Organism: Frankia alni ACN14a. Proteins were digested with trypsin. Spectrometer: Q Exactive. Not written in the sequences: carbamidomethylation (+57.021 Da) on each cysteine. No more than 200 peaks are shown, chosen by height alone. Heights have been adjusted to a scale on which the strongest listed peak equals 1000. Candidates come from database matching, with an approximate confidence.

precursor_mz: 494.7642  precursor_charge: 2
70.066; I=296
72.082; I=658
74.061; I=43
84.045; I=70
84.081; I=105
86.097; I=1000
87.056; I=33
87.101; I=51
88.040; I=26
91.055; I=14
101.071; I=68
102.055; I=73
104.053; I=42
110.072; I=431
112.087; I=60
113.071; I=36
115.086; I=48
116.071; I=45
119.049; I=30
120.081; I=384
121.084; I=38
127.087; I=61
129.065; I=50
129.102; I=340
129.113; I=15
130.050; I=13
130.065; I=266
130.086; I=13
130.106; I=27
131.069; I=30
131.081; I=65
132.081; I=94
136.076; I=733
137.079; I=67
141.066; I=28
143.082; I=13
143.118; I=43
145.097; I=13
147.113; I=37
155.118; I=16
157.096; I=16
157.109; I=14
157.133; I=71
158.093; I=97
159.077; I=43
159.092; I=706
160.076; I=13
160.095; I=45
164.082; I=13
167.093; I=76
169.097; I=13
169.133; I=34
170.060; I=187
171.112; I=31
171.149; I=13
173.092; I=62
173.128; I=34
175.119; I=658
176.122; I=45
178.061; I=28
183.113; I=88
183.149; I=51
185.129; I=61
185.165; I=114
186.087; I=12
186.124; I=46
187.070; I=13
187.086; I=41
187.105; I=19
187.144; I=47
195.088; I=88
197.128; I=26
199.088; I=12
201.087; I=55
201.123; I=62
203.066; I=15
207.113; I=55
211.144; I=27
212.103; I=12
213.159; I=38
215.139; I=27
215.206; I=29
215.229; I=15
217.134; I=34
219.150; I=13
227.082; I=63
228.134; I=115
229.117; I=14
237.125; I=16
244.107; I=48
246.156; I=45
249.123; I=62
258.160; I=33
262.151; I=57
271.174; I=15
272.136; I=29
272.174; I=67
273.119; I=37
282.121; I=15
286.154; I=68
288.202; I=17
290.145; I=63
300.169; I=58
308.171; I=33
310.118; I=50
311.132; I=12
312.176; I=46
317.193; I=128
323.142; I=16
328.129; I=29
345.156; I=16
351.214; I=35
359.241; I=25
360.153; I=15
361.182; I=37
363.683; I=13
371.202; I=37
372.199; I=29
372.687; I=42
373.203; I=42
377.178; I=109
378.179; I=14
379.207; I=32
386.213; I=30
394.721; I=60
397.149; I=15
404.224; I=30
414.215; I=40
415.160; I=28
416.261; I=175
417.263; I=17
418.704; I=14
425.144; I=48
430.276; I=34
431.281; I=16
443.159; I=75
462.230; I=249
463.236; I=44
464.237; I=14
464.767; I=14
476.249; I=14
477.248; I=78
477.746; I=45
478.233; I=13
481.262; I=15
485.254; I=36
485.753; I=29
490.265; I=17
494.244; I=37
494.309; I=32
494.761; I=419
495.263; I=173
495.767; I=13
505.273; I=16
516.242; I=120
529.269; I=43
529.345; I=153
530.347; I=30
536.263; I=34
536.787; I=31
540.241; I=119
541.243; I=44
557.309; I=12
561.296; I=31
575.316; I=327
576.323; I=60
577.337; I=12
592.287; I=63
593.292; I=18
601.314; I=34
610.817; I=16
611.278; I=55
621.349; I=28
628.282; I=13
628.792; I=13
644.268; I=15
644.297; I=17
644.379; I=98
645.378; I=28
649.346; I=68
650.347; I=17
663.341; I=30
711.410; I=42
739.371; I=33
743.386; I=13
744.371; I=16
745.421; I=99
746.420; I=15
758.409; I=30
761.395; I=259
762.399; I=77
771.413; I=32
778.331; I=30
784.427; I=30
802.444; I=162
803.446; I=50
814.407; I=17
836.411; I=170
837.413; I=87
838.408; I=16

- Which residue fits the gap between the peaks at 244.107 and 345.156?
  gap=101.049; residue=threonine (T); residue mass=101.048

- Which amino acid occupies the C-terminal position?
  R = arginine.

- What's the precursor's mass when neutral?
  987.514 Da, which is the difference m/z − 1.00728 multiplied by 2.

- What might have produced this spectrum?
  - WGTDLVAAR [0.99]

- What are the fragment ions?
  72.08 Imm-V, 74.06 Imm-T, 86.10 Imm-L/I, 87.10 Imm-L/I isotope, 88.04 Imm-D, 112.09 Imm-R-NH3, 129.11 Imm-R, 157.11 y1-H2O, 158.09 y1-NH3, 159.09 Imm-W, 160.10 Imm-W isotope, 175.12 y1, 176.12 y1 isotope, 244.11 b2, 246.16 y2, 300.17 y3-NH3, 317.19 y3, 345.16 b3, 416.26 y4, 417.26 y4 isotope, 494.76 prec²⁺, 495.26 prec²⁺ isotope, 495.77 prec²⁺ 2nd isotope, 529.35 y5, 530.35 y5 isotope, 644.38 y6, 645.38 y6 isotope, 745.42 y7, 746.42 y7 isotope, 784.43 y8-H2O, 802.44 y8, 803.45 y8 isotope, 814.41 b8
Probable second peptide in the scan: GAVWLTADR [z=2] - 129.07 b2, 228.13 b3, 290.15 y2, 361.18 y3, 414.22 b4, 462.23 y4, 575.32 y5, 761.40 y6